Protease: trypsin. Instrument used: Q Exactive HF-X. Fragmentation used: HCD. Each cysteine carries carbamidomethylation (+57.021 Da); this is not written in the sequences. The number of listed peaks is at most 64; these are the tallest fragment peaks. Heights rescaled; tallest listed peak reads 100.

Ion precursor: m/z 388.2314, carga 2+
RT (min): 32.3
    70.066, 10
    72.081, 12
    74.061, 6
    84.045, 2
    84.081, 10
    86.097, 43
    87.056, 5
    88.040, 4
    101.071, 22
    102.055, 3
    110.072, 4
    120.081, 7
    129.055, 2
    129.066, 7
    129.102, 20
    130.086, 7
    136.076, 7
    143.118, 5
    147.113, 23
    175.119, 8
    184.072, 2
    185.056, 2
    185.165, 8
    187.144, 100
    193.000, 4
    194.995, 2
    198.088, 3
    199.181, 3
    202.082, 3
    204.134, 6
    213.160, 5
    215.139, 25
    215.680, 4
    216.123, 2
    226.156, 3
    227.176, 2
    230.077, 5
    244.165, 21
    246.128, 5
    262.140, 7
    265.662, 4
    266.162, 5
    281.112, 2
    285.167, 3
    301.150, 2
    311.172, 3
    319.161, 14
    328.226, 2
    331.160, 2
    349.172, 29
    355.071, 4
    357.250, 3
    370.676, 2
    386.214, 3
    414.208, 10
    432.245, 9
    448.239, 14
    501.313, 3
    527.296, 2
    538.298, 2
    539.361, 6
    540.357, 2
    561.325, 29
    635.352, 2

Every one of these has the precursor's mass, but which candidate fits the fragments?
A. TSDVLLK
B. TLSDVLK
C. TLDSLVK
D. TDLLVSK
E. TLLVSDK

Option E. Matching b and y ions: 1 for A, 3 for B, 3 for C, 1 for D and 7 for E.

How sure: 0.99
Matched peaks: {"187.144": "a2", "86.097": "imm(L/I)", "561.325": "y5", "349.172": "y3", "215.139": "b2", "147.113": "y1", "129.102": "y1-18", "448.239": "y4", "72.081": "imm(V)", "84.081": "imm(K-17)", "185.165": "internal-LV-28", "130.086": "y1-17", "262.140": "y2", "74.061": "a1", "213.160": "internal-LV", "88.040": "imm(D)", "199.181": "internal-LL-28", "331.160": "y3-18", "227.176": "internal-LL", "328.226": "b3"}